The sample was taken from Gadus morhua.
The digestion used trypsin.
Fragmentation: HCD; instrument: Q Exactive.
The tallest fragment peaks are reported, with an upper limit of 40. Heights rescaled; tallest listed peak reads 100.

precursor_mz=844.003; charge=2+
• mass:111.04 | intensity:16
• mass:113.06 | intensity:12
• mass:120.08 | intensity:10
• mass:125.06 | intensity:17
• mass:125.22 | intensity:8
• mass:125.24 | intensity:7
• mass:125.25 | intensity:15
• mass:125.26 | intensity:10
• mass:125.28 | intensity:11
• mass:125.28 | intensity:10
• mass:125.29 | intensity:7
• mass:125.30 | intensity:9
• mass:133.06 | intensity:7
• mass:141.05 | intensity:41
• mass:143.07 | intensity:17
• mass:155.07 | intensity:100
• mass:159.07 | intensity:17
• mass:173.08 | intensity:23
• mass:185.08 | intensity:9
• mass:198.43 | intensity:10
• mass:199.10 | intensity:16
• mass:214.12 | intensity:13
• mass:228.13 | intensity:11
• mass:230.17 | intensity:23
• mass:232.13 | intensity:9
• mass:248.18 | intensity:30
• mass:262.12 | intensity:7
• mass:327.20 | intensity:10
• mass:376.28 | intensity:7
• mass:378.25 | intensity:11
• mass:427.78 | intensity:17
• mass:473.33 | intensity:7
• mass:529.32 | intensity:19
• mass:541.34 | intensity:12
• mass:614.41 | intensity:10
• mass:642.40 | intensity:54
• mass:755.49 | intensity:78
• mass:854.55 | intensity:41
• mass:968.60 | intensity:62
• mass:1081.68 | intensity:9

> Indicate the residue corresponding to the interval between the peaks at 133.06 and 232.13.
Difference 99.07, in line with valine (V) (residue mass 99.07).

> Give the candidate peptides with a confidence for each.
[+229.1629]-VEAILVNIFGGIVN
Assignment confidence: 0.99

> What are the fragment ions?
120.08: immonium F
133.06: y_1
214.12: y_2-H2O
228.13: internal GGI
230.17: tag ion
232.13: y_2
262.12: internal FGG
327.20: y_3-H2O
529.32: b_3
614.41: a_4
642.40: b_4
755.49: b_5
854.55: b_6
968.60: b_7
1081.68: b_8

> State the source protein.
Succinate--CoA ligase [GDP-forming] subunit beta, mitochondrial (SUCLG2, A0A8C5FT62), residues 389 to 402.

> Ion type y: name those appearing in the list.
y1 and y2.